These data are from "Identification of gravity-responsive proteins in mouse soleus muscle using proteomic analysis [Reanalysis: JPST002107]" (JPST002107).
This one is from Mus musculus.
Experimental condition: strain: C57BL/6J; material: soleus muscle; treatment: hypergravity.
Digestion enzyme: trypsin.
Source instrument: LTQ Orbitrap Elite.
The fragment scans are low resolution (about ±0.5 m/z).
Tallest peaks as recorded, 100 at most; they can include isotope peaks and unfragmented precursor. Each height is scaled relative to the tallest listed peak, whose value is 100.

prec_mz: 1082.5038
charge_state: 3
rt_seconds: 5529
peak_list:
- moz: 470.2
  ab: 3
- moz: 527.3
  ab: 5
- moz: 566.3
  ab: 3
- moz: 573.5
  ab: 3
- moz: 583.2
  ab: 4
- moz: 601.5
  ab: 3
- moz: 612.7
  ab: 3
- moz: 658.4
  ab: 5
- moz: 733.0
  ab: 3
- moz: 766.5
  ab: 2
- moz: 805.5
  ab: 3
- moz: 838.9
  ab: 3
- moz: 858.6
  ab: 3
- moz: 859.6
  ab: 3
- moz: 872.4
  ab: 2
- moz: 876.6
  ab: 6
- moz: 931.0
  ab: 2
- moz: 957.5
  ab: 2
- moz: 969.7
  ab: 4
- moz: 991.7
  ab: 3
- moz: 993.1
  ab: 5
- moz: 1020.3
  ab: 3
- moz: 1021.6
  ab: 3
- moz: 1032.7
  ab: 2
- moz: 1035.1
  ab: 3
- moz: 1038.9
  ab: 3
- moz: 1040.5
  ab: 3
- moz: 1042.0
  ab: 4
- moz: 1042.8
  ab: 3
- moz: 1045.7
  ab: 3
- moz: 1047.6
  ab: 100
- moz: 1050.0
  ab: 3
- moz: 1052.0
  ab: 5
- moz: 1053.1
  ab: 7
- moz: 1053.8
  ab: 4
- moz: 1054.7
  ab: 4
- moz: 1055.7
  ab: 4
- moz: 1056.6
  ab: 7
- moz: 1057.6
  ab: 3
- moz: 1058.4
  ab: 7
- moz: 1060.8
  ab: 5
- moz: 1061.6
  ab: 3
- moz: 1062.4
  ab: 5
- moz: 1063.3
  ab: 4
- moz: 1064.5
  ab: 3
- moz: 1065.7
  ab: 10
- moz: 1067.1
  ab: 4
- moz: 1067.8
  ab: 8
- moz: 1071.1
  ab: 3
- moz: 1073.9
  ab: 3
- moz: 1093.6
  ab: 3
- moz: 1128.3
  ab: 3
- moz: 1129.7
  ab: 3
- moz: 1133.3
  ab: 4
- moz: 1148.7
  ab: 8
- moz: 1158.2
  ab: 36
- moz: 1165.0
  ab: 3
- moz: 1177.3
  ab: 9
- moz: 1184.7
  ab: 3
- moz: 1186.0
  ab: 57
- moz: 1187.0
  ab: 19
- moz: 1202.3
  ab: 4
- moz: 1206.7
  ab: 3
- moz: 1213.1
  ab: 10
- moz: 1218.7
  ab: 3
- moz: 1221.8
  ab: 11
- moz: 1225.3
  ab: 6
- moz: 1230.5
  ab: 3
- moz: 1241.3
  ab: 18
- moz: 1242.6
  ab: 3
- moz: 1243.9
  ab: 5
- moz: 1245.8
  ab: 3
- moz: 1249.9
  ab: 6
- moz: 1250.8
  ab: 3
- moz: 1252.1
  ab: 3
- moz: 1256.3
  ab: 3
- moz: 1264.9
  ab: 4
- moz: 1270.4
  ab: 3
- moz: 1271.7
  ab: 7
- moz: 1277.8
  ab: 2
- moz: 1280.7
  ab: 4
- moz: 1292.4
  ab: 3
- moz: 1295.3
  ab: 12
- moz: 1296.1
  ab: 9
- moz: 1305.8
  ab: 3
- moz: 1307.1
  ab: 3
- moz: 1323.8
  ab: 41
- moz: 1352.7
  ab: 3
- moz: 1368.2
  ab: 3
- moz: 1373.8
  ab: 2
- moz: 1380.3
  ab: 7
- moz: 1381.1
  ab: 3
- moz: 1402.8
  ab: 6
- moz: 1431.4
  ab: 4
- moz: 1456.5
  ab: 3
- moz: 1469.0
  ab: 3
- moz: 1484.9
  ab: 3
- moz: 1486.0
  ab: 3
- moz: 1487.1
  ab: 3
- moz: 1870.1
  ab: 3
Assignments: 957.5: y8, 1093.6: y19²⁺, 1186.0: y21²⁺, 1484.9: b26²⁺
Rank 1: C[+57.0215]PETLFQPSFIGM[+57.0215]ESAGIHETTYNSIMK [long shot]; alternatively C[+57.0215]PETLFQPSFIGMESAGIHE[+57.0215]TTYNSIMK [long shot]; alternatively C[+57.0215]PETLFQPSFIGME[+57.0215]SAGIHETTYNSIMK [long shot]; alternatively C[+57.0215]PETLFQPSFIGMESAGIH[+57.0215]ETTYNSIMK [long shot]
The fragments leave the site open.
Measured neutral mass: 3244.490 Da